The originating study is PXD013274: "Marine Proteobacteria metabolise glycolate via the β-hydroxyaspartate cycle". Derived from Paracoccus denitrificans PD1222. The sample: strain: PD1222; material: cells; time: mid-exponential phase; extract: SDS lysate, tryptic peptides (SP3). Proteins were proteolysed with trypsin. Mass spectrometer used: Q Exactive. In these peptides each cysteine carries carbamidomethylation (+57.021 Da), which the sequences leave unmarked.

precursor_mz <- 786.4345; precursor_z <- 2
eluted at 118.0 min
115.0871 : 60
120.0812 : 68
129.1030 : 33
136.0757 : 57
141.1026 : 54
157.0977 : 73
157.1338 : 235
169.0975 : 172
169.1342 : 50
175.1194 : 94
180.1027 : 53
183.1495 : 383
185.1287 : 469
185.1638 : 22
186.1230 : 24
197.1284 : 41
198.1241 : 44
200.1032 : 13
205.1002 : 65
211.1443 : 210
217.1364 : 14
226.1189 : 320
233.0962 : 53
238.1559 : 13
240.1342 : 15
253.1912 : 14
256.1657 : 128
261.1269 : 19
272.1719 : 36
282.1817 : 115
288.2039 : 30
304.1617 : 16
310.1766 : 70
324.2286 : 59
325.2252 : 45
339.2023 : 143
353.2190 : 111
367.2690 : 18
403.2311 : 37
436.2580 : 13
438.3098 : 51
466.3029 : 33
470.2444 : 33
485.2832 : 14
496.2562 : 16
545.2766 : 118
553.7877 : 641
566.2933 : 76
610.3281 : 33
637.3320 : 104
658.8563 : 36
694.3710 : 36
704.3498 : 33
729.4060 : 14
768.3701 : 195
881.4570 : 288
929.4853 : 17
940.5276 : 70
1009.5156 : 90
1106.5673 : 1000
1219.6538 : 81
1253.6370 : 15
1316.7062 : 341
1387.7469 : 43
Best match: ALAPLPQLMAYVER
Estimated probability: 0.99
Modified residues: none | Elemental formula: C72H118N18O19S | Theoretical neutral mass: 1570.8541 Da | Mass error: +0.2 ppm | Explained intensity: 86% | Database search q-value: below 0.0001 | From protein: Ribosomal RNA small subunit methyltransferase G (rsmG, A1AXX8) | Taxon: Paracoccus denitrificans | Observed mass: 1570.854 Da | Residues the ladder does not order: A1-L2
Peaks accounted for: 175.1194 = y1, 304.1617 = y2, 403.2311 = y3, 566.2933 = y4, 637.3320 = y5, 768.3701 = y6, 881.4570 = y7, 1009.5156 = y8, 1106.5673 = y9, 553.7877 = y9^2, 1219.6538 = y10, 610.3281 = y10^2, 1316.7062 = y11, 658.8563 = y11^2, 1387.7469 = y12, 694.3710 = y12^2, 185.1287 = b2, 256.1657 = b3, 353.2190 = b4, 466.3029 = b5, 496.2562 = y8-H2O^2, 545.2766 = y9-NH3^2, 238.1559 = b3-H2O, 157.1338 = a2, 325.2252 = a4, 438.3098 = a5, 141.1026 = int AP-CO, 169.0975 = int AP, 183.1495 = int PL-CO, 198.1241 = int PQ-CO, 211.1443 = int PL, 226.1189 = int PQ, 282.1817 = int LAP, 339.2023 = int LPQ, 436.2580 = int PLPQ, 470.2444 = int PQLM, 704.3498 = int PQLMAY, 136.0757 = imm. Y